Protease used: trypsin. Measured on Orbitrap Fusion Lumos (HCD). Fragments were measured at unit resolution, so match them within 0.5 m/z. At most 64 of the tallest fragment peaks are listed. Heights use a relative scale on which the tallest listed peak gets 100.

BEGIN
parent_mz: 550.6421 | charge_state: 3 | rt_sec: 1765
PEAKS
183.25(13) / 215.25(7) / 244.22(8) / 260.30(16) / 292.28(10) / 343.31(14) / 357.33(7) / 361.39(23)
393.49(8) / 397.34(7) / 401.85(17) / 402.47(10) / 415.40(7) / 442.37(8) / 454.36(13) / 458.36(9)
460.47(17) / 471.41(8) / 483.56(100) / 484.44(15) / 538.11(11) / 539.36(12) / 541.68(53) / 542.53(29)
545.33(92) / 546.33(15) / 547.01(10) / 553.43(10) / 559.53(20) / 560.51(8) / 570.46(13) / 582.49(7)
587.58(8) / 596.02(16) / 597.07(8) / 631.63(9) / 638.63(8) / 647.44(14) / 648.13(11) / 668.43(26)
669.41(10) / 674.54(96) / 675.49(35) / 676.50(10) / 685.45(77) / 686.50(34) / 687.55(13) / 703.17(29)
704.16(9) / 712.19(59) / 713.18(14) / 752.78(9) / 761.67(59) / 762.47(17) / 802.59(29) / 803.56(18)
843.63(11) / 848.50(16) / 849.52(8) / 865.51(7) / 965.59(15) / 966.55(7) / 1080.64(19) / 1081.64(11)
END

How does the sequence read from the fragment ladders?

Taking the precursor at m/z 550.6421 with its charge of 3+, we get a neutral mass of 1648.904 Da.

y ladder, starting at 19.018 for water plus a proton, read from the C-terminus:
y2 260.30: +241.28 = maybe K/Q + L/I; order not shown
y3 361.39: +101.09 = T
y4 460.47: +99.08 = V
y5 559.53: +99.06 = V
y6 674.54: +115.01 = D
y7 802.59: +128.05 = K/Q
y8 965.59: +163.00 = Y
y9 1080.64: +115.05 = D
What remains between the final y ion and the whole peptide (MH+)? 569.27 = a gap that this step does not resolve

b ladder, read from the N-terminal end, beginning with a proton (1.007):
b(n) 357.33: +356.32 = a gap that this step does not resolve
b(n) 471.41: +114.08 = N
b(n) 570.46: +99.05 = V
b(n) 685.45: +114.99 = D
b(n) 848.50: +163.05 = Y

These singly charged ions give only part of the sequence: [356.32 Da]NVDY(K/Q)DVVT[241.28 Da].

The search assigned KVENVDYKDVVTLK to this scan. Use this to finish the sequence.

356.32 = KVE (calculated 356.206)
241.28 = LK (calculated 241.179)
Peptide mass: 1648.904 Da (calculated).

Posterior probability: 0.99
What each peak is: 260.30 y2; 343.31 y3-H2O or b6 2+; 357.33 b3; 361.39 y3; 401.85 y7 2+; 442.37 y4-H2O; 454.36 b4-NH3; 460.47 y4; 471.41 b4; 483.56 y8 2+; 553.43 b5-NH3; 559.53 y5; 560.51 y5 13C; 570.46 b5; 596.02 b10 2+; 638.63 y11-H2O 2+; 647.44 y11 2+; 668.43 b6-NH3; 669.41 b6-NH3 13C; 674.54 y6; 675.49 y6 13C; 685.45 b6; 686.50 b6 13C; 712.19 y12 2+; 752.78 b13 2+ or y13-H2O 2+; 761.67 y13 2+; 802.59 y7; 803.56 y7 13C; 848.50 b7; 849.52 b7 13C; 965.59 y8; 966.55 y8 13C; 1080.64 y9; 1081.64 y9 13C